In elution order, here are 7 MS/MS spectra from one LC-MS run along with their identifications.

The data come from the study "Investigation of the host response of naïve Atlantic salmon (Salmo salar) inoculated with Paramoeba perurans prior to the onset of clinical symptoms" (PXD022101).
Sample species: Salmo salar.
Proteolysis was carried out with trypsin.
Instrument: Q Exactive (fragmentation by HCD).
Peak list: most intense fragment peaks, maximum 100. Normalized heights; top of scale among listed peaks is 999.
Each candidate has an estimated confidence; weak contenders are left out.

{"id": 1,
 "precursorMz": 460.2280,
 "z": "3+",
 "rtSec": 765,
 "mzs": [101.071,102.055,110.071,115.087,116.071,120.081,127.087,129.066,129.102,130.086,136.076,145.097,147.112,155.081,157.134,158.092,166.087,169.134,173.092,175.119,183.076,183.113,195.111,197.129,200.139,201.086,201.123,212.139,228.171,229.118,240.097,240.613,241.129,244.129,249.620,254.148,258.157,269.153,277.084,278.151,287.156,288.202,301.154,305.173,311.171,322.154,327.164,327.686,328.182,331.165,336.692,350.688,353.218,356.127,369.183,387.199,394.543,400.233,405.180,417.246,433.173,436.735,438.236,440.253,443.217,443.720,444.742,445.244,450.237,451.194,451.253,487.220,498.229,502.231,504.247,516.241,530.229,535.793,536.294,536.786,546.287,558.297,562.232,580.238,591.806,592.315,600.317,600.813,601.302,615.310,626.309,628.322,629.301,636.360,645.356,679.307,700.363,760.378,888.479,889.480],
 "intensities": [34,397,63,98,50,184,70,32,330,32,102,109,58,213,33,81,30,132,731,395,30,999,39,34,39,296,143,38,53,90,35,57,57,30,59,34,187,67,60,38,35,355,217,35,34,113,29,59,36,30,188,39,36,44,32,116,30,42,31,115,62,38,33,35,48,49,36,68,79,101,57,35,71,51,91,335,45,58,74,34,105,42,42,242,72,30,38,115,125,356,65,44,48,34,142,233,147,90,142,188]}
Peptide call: VKM(+15.99)EPVVEEM(+15.99)R (very high)
PTMs: oxidation on M3 and oxidation on M10; Elemental formula: C57H99N15O20S2; Calculated monoisotopic mass: 1377.6632 Da; Precursor mass error: -0.8 ppm; Source protein: Apolipoprotein A-I (APOA1, B5XBH3)
Labelled peaks:
| m/z | ion |
|---|---|
| 102.055 | imm(E) |
| 158.092 | y1-NH3 |
| 175.119 | y1 |
| 228.171 | b2 |
| 258.157 | y2-CH4SO |
| 301.154 | b5^2 |
| 322.154 | y2 |
| 350.688 | b6^2 |
| 387.199 | y3-CH4SO |
| 440.253 | b4-CH4SO |
| 451.194 | y3 |
| 487.220 | b4-NH3 |
| 504.247 | b4 |
| 516.241 | y4-CH4SO |
| 562.232 | y4-H2O |
| 580.238 | y4 |
| 601.302 | b5 |
| 615.310 | y5-CH4SO |
| 679.307 | y5 |
| 700.363 | b6 |

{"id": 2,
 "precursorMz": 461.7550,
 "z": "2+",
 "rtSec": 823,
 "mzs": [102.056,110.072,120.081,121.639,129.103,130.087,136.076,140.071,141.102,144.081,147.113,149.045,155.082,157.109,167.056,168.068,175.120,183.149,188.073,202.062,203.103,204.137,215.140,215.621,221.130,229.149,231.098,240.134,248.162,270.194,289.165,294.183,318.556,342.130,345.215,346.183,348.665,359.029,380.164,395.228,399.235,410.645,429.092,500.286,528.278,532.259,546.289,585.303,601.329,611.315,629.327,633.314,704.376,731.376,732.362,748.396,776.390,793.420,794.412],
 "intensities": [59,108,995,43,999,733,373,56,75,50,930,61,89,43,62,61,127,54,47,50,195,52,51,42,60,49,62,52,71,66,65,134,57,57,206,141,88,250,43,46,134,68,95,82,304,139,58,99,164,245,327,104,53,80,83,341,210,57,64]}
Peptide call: RIEETFK (high)
PTMs: none; Elemental formula: C41H67N11O13; Calculated monoisotopic mass: 921.4920 Da; Precursor mass error: +3.8 ppm
Labelled peaks:
| m/z | ion |
|---|---|
| 102.056 | imm(E) |
| 120.081 | imm(F) |
| 129.103 | y1-H2O |
| 130.087 | y1-NH3 |
| 147.113 | y1 |
| 203.103 | internal ET-CO |
| 231.098 | internal ET |
| 270.194 | b2 |
| 294.183 | y2 |
| 395.228 | y3 |
| 399.235 | b3 |
| 500.286 | a4 |
| 528.278 | b4 |
| 601.329 | a5 |
| 611.315 | b5-H2O |
| 629.327 | b5 |
| 748.396 | y6-H2O |
| 776.390 | b6 |

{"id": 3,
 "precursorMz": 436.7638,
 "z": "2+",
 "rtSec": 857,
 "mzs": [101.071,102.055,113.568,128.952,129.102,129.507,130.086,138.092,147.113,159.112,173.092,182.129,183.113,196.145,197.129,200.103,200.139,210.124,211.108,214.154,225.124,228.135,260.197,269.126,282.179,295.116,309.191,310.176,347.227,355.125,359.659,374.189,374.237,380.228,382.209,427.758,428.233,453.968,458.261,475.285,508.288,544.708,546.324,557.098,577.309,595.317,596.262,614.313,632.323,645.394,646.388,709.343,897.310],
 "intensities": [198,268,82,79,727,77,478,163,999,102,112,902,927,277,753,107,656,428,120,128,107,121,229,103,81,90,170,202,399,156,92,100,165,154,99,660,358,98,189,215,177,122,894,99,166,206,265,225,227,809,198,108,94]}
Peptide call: QVVAQSLK (very high)
PTMs: none; Elemental formula: C38H69N11O12; Calculated monoisotopic mass: 871.5127 Da; Precursor mass error: +0.4 ppm
Labelled peaks:
| m/z | ion |
|---|---|
| 101.071 | a1 |
| 129.102 | y1-H2O |
| 130.086 | y1-NH3 |
| 147.113 | y1 |
| 200.103 | internal AQ |
| 200.139 | a2 |
| 210.124 | b2-H2O |
| 211.108 | b2-NH3 |
| 228.135 | b2 |
| 260.197 | y2 |
| 309.191 | b3-H2O |
| 310.176 | b3-NH3 |
| 347.227 | y3 |
| 380.228 | b4-H2O |
| 427.758 | prec-H2O^2 |
| 458.261 | y4-NH3 |
| 475.285 | y4 |
| 508.288 | b5-H2O |
| 546.324 | y5 |
| 595.317 | b6-H2O |
| 645.394 | y6 |

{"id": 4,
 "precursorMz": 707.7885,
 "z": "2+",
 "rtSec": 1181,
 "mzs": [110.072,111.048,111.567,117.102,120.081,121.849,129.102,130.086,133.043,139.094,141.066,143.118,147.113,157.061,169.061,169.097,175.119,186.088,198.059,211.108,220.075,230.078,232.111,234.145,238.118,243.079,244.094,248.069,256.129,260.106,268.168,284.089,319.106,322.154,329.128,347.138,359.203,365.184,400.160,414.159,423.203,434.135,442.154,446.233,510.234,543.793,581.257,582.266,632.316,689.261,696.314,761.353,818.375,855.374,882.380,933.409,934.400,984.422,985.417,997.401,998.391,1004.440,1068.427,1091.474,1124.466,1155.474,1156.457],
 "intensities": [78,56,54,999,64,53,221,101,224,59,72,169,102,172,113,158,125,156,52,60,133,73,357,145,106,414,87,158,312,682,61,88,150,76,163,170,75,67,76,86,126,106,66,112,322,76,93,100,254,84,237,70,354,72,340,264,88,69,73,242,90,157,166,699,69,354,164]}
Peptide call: VC(+57.02)SADGEWSTM(+15.99)R (very high)
PTMs: carbamidomethylation on C2 and oxidation on M11; Elemental formula: C56H87N17O22S2; Calculated monoisotopic mass: 1413.5653 Da; Precursor mass error: -2.0 ppm; Source protein: C3/C5 convertase (si:ch1073-280e3.1, A0A1S3NRD5)
Labelled peaks:
| m/z | ion |
|---|---|
| 133.043 | imm(C(cam)) |
| 175.119 | y1 |
| 232.111 | a2 |
| 244.094 | internal ADG |
| 260.106 | b2 |
| 319.106 | internal C(+57.02)SA |
| 322.154 | y2 |
| 329.128 | b3-H2O |
| 347.138 | b3 |
| 359.203 | y3-CH4SO |
| 423.203 | y3 |
| 434.135 | internal C(+57.02)SAD |
| 446.233 | y4-CH4SO |
| 510.234 | y4 |
| 632.316 | y5-CH4SO |
| 696.314 | y5 |
| 761.353 | y6-CH4SO |
| 818.375 | y7-CH4SO |
| 882.380 | y7 |
| 933.409 | y8-CH4SO |
| 997.401 | y8 |
| 1004.440 | y9-CH4SO |
| 1091.474 | y10-CH4SO |
| 1155.474 | y10 |

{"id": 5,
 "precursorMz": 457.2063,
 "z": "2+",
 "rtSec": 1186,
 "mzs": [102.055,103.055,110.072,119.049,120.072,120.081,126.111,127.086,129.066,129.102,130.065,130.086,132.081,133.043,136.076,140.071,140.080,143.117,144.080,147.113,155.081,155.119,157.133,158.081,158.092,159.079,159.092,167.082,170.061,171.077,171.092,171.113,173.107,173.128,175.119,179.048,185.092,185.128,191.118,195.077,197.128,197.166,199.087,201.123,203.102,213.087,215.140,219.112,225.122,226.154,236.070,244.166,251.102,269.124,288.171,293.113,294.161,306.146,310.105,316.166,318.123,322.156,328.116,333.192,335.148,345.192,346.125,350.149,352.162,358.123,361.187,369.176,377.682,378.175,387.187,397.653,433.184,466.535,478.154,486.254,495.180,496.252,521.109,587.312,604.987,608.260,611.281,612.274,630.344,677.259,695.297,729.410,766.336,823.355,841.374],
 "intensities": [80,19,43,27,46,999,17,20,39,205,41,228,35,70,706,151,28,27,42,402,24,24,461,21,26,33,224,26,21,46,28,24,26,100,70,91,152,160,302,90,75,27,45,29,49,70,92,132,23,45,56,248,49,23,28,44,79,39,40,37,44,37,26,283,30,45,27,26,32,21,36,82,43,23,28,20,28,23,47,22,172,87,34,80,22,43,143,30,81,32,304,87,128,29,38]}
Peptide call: FASLC(+57.02)C(+57.02)R (very high)
PTMs: carbamidomethylation on C5 and carbamidomethylation on C6; Elemental formula: C37H60N12O11S2; Calculated monoisotopic mass: 912.3946 Da; Precursor mass error: +3.8 ppm
Labelled peaks:
| m/z | ion |
|---|---|
| 120.081 | imm(F) |
| 133.043 | imm(C(cam)) |
| 158.092 | y1-NH3 |
| 175.119 | y1 |
| 191.118 | a2 |
| 219.112 | b2 |
| 306.146 | b3 |
| 318.123 | y2-NH3 |
| 335.148 | y2 |
| 478.154 | y3-NH3 |
| 495.180 | y3 |
| 608.260 | y4 |
| 695.297 | y5 |
| 766.336 | y6 |

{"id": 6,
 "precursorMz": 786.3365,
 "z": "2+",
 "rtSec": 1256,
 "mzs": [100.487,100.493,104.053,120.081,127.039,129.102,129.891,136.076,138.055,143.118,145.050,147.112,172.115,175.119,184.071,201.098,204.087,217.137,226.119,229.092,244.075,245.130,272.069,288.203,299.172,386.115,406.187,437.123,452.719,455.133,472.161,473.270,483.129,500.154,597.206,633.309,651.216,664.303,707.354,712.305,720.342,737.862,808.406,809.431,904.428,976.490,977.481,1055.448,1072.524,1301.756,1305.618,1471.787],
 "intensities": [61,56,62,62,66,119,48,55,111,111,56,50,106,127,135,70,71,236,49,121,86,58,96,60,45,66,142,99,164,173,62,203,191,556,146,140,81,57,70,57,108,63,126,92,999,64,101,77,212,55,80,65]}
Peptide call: (-17.03)-QC(+57.02)NNPAPSSGGIAC(+57.02)R (very high)
PTMs: cyclisation to pyroglutamate on the N-terminus, carbamidomethylation on C2 and carbamidomethylation on C14; Elemental formula: C61H98N22O23S2; Calculated monoisotopic mass: 1570.6617 Da; Precursor mass error: -2.0 ppm; Source protein: Complement component C8 beta chain (c8b, A0A1S3R506)
Labelled peaks:
| m/z | ion |
|---|---|
| 175.119 | y1 |
| 201.098 | internal NN-CO |
| 229.092 | internal NN |
| 244.075 | a2 |
| 272.069 | b2 |
| 299.172 | internal GGIA |
| 386.115 | b3 |
| 406.187 | y3 |
| 452.719 | y9^2 |
| 472.161 | a4 |
| 483.129 | b4-NH3 |
| 500.154 | b4 |
| 597.206 | b5 |
| 633.309 | y6 |
| 651.216 | b6-NH3 |
| 720.342 | y7 |
| 904.428 | y9 |
| 1072.524 | y11 |

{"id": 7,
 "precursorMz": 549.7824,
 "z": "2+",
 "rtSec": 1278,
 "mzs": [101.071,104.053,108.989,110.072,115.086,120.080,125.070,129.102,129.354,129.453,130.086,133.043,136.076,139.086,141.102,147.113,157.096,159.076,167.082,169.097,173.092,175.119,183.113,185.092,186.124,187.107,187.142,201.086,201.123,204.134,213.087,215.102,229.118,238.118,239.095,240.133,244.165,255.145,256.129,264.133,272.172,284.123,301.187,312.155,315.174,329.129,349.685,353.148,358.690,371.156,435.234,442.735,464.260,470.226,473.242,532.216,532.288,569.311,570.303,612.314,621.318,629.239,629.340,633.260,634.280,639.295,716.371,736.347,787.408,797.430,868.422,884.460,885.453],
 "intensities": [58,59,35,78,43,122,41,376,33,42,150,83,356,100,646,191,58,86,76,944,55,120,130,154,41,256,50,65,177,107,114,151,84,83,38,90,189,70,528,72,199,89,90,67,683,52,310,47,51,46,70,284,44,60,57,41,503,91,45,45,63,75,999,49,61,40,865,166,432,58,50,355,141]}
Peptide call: VDPASPPYPR (very high)
PTMs: none; Elemental formula: C50H75N13O15; Calculated monoisotopic mass: 1097.5506 Da; Precursor mass error: -0.3 ppm
Labelled peaks:
| m/z | ion |
|---|---|
| 136.076 | imm(Y) |
| 141.102 | internal PA-CO |
| 157.096 | internal SP-CO |
| 159.076 | internal AS |
| 167.082 | internal SP-H2O |
| 169.097 | internal PA |
| 175.119 | y1 |
| 185.092 | internal SP |
| 187.107 | a2 |
| 213.087 | internal DP |
| 215.102 | b2 |
| 238.118 | internal PAS-H2O |
| 255.145 | y2-NH3 |
| 256.129 | internal PAS |
| 272.172 | y2 |
| 284.123 | internal DPA |
| 312.155 | b3 |
| 315.174 | y5^2 |
| 349.685 | y6-H2O^2 |
| 358.690 | y6^2 |
| 371.156 | internal DPAS |
| 435.234 | y3 |
| 442.735 | y8^2 |
| 470.226 | b5 |
| 532.288 | y4 |
| 612.314 | y5-NH3 |
| 629.340 | y5 |
| 716.371 | y6 |
| 787.408 | y7 |
| 884.460 | y8 |